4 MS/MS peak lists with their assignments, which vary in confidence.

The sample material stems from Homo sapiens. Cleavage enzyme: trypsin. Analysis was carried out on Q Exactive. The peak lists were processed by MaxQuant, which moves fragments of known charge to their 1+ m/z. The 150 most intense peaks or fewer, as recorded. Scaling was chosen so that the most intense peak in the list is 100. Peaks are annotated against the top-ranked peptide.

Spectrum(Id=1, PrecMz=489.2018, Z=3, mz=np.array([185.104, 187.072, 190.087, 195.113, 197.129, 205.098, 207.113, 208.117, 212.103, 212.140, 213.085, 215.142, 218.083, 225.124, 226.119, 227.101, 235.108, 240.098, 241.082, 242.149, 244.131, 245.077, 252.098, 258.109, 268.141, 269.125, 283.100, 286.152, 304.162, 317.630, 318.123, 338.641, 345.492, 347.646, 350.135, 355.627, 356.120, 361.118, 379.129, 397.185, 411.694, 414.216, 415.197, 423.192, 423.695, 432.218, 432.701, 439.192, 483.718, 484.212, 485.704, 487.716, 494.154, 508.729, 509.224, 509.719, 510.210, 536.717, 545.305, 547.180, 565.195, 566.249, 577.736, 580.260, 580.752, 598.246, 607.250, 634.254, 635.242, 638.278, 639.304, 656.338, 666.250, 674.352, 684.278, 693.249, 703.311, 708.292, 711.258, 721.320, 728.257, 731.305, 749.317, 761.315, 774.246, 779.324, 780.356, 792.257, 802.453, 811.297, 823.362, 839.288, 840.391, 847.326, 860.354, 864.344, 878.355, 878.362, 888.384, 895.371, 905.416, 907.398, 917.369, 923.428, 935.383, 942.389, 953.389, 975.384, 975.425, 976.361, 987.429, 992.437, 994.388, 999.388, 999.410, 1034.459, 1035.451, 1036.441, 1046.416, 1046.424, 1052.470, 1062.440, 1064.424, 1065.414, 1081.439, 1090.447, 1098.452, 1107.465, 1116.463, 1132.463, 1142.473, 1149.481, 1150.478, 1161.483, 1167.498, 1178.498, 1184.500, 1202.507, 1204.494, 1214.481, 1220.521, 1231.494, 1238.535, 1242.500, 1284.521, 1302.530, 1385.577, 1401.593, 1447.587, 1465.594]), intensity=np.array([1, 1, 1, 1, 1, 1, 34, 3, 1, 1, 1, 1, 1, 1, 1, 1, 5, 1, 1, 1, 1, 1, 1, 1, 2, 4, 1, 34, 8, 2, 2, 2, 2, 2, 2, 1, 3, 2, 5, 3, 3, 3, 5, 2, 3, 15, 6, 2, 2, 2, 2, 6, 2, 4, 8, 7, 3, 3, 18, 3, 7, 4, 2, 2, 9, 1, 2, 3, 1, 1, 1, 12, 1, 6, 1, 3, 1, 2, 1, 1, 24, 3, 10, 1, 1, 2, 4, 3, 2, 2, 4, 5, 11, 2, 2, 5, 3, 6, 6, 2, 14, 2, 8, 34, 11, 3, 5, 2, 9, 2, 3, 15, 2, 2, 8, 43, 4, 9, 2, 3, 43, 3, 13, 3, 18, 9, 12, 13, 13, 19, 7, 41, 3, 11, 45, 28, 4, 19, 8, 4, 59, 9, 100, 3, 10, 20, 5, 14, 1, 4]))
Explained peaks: -
Putative IDs: no reliable match

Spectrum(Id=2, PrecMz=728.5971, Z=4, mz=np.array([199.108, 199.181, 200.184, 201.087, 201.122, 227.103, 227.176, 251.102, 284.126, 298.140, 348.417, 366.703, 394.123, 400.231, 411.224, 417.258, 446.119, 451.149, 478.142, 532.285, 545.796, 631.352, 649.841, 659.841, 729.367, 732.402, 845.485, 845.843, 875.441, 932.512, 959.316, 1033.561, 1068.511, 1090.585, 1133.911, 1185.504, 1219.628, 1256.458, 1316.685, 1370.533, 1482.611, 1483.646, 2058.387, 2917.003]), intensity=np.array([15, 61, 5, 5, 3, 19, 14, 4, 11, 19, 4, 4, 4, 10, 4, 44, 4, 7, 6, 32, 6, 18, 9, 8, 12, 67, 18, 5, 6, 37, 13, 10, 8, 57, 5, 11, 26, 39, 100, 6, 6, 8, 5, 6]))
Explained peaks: 1316.685 is y12, 732.402 is y6, 199.181 is a2, 1090.585 is y10, 417.258 is y3, 932.512 is y8, 532.285 is y4, 1219.628 is y11, 227.103 is internal-EP, 298.140 is internal-EPA, 631.352 is y5, 845.485 is y7, 199.108 is internal-EP-CO, 227.176 is b2, 1185.504 is b10, 284.126 is internal-PEG, 1033.561 is y9, 400.231 is y3-NH3, 649.841 is y12-H2O 2+, 1068.511 is y19 2+, 451.149 is internal-DDYG, 1482.611 is b13, 545.796 is y10 2+, 200.184 is a2 isotope, 201.087 is internal-AE, 411.224 is internal-PAEL, 366.703 is y6 2+, 394.123 is internal-DDY, 251.102 is internal-VE[Cation:Na], 201.122 is internal-SL
Putative IDs: {"LIDDYGVEEEPAELPEGTSLTVDNKR with a sodium ion in place of a proton (+21.982 Da) (unlocalised)": "90%"}

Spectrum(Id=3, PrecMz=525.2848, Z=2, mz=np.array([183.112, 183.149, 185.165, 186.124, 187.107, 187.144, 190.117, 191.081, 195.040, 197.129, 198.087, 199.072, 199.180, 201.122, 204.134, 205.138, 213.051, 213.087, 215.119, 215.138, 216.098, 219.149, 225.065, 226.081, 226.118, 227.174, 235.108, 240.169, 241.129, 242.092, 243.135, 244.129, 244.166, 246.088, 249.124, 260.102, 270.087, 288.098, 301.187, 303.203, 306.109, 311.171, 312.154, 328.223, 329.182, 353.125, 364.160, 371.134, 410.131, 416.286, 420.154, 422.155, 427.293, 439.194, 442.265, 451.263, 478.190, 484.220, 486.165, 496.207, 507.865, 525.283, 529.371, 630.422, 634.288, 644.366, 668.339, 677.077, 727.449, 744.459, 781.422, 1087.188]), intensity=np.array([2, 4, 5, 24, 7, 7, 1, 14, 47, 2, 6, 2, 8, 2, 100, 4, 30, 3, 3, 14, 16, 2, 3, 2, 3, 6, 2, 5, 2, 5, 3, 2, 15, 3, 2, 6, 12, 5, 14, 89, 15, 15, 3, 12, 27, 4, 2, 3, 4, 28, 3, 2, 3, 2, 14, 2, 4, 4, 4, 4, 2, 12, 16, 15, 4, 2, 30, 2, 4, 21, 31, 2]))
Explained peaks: 204.134 is y2, 303.203 is y3, 416.286 is y4, 329.182 is internal-NTL, 186.124 is y2-H2O, 744.459 is y7, 216.098 is internal-NT, 529.371 is y5, 306.109 is b2, 311.171 is internal-NTL-H2O, 630.422 is y6, 215.138 is internal-TL, 442.265 is internal-NTLI, 525.283 is parent 2+, 328.223 is internal-TLI, 199.180 is internal-LI-CO, 187.144 is internal-TL-CO, 187.107 is y2-NH3, 227.174 is internal-LI, 198.087 is internal-NT-H2O, 288.098 is b2-H2O, 205.138 is y2 isotope, 727.449 is y7-NH3, 634.288 is b5, 420.154 is b3, 427.293 is internal-TLIV, 197.129 is internal-TL-H2O
Putative IDs: {"DW[Trp->Kynurenin]NTLIVGK": "90%"}
PTMs: oxidation to kynurenine on W2
Precursor error: -0.3 ppm
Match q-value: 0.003

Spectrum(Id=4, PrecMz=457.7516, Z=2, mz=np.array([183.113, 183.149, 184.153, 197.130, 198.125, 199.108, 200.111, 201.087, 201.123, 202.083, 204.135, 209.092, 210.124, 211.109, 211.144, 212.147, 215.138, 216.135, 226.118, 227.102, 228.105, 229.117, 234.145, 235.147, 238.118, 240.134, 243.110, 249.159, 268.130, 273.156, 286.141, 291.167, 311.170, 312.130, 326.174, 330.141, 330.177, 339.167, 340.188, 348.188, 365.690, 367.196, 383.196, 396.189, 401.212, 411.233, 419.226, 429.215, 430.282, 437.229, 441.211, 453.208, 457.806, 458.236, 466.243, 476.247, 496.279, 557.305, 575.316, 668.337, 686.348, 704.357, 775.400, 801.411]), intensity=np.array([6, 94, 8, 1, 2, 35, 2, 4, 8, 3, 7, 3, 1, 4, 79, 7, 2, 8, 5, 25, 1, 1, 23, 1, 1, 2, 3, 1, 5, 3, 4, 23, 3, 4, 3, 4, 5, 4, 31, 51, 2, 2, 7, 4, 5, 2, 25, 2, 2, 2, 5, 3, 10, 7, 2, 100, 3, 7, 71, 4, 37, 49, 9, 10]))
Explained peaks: 476.247 is y6, 183.149 is a2, 211.144 is b2, 575.316 is y7, 348.188 is y4, 704.357 is y8, 686.348 is y8-H2O, 340.188 is b3, 419.226 is y5, 291.167 is y3, 234.145 is y2, 775.400 is y9, 184.153 is a2 isotope, 216.135 is y2-H2O, 201.123 is internal-EV-CO, 557.305 is y7-H2O, 212.147 is b2 isotope, 401.212 is y5-H2O, 330.177 is y4-H2O, 268.130 is internal-EVG-H2O, 201.087 is internal-AE, 211.109 is internal-EV-H2O, 286.141 is internal-EVG, 202.083 is internal-GGS, 273.156 is y3-H2O, 243.110 is internal-GAGG, 496.279 is b5, 229.117 is internal-EV, 235.147 is y2 isotope
Putative IDs: {"[Delta:H(2)C(2)]-IAEVGAGGSK": "85%"}
PTMs: an acetaldehyde adduct on the N-terminus
Precursor error: +1.9 ppm
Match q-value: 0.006